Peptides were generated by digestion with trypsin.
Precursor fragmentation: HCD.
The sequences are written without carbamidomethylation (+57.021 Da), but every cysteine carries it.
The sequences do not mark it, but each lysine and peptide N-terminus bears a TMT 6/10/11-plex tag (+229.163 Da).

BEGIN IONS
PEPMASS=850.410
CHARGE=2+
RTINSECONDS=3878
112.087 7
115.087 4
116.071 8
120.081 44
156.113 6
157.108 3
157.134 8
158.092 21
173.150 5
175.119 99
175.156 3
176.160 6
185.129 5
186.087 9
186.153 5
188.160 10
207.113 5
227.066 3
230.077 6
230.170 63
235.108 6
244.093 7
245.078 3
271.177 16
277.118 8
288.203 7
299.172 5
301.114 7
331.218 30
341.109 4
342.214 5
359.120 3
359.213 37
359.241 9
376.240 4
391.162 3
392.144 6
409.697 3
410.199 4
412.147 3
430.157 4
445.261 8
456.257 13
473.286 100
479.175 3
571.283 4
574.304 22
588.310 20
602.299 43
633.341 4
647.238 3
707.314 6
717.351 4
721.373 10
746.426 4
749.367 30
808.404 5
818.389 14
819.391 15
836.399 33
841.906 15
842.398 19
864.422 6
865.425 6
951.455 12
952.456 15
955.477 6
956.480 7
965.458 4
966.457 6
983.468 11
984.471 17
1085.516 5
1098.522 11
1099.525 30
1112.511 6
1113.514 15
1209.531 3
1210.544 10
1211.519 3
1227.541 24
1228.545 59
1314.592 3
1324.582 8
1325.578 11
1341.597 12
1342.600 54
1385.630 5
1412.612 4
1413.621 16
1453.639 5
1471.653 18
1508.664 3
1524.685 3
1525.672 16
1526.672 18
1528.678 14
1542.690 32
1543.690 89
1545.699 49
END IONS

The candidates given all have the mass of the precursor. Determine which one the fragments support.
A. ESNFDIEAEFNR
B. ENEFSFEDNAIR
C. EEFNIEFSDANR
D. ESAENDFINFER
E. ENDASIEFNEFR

The answer is B, ENEFSFEDNAIR. Matching the b and y ions to the spectrum gives 4 for A, 17 for B, 6 for C, 4 for D and 5 for E.

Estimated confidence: high
Peak labels:
- y4, 473.286
- y1, 175.119
- whole tag, 230.170
- Imm-F, 120.081
- b3, 602.299
- b1, 359.213
- b5, 836.399
- b4, 749.367
- a1, 331.218
- b8, 1227.541
- a3, 574.304
- y1-NH3, 158.092
- y5, 588.310
- y2-NH3, 271.177
- b5-H2O 13C, 819.391
- b5-H2O, 818.389
- y4-NH3, 456.257
- y8, 951.455
- b6, 983.468
- y9, 1098.522
- y11-NH3 13C, 1325.578
- a4, 721.373
- y10-NH3, 1210.544
- NA internal, 186.087
- y3, 359.241
- AI-CO internal, 157.134
- y11-NH3, 1324.582
- a2, 445.261
- EF internal, 277.118
- y2, 288.203
- DNA internal, 301.114
- Imm-R-NH3, 112.087
- NE internal, 244.093
- a6 13C, 956.480
- y7 13C, 865.425
- y7, 864.422
- b7, 1112.511
- FED internal, 392.144
- a6, 955.477
- DN internal, 230.077
- FS internal, 235.108
- FS-CO internal, 207.113
- AI internal, 185.129
- NAI internal, 299.172
- a5, 808.404
- y3-NH3, 342.214
- EDNA internal, 430.157
- y5-NH3, 571.283
- EDN-H2O internal, 341.109
- y6, 717.351
- b6-H2O, 965.458
- b10, 1412.612
- ED-H2O internal, 227.066
- NEF internal, 391.162
- EDN internal, 359.120
- b8-H2O, 1209.531
- b11-NH3, 1508.664
- SFED internal, 479.175
- y1-H2O, 157.108
- ED internal, 245.078